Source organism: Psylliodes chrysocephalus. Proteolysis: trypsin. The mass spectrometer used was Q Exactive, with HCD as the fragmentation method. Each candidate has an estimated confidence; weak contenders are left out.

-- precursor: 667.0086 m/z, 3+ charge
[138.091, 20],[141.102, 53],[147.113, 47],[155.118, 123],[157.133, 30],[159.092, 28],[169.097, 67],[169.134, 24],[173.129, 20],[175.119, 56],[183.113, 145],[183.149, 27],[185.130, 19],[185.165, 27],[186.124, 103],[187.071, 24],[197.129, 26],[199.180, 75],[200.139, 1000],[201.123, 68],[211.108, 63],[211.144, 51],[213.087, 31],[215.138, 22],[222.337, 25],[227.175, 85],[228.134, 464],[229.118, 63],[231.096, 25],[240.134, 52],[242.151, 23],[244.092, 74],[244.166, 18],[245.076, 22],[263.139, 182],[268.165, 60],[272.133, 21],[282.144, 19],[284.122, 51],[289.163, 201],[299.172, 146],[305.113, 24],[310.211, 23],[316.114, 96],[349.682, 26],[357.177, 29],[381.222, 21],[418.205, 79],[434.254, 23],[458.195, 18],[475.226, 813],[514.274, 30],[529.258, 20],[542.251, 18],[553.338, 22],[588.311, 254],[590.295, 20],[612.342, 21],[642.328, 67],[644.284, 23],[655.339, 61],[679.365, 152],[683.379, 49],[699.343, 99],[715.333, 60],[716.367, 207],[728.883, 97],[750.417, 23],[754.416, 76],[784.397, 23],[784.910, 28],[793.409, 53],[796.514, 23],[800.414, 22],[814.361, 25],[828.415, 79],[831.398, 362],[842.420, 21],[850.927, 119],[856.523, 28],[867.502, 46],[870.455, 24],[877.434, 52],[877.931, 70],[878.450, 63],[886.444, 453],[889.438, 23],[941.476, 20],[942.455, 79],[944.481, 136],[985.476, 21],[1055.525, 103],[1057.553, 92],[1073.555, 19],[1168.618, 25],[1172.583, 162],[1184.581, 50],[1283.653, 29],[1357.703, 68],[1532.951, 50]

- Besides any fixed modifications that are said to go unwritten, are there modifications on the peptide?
  Yes, as follows: carbamidomethylation on K7.

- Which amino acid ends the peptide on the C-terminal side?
  R, that is, arginine.

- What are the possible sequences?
  NLADEVK[Carbamidomethyl]DLLDQIGEGGR, probability 85%

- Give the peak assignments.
  157.133 = int(LA-CO) | 175.119 = y1+ | 185.130 = int(LA) | 187.071 = int(AD) | 199.180 = int(LL-CO) | 200.139 = a2+ | 201.123 = int(EV-CO) | 211.108 = b2-NH3+ | 227.175 = int(LL) | 228.134 = b2+ | 229.118 = int(EV) | 242.151 = int(QI) | 244.092 = int(DQ) | 245.076 = int(DE) | 272.133 = y3-NH3+ | 282.144 = b3-NH3+ | 289.163 = y3+ | 299.172 = b3+ | 316.114 = int(ADE) | 349.682 = y7-H2O++ | 357.177 = int(LDQ) | 418.205 = y4+ | 458.195 = y5-NH3+ | 475.226 = y5+ | 529.258 = int(DEVK[Carbamidomethyl]) | 588.311 = y6+ | 642.328 = b11++ | 679.365 = y12++ | 699.343 = y7-NH3+ | 716.367 = y7+ | 728.883 = y13++ | 793.409 = y14++ | 814.361 = y8-NH3+ | 831.398 = y8+ | 842.420 = y15-NH3++ | 850.927 = y15++ | 877.434 = y16-H2O++ | 877.931 = y16-NH3++ | 886.444 = y16++ | 942.455 = b8+ | 944.481 = y9+ | 1055.525 = b9+ | 1057.553 = y10+ | 1168.618 = b10+ | 1172.583 = y11+ | 1283.653 = b11+ | 1357.703 = y12+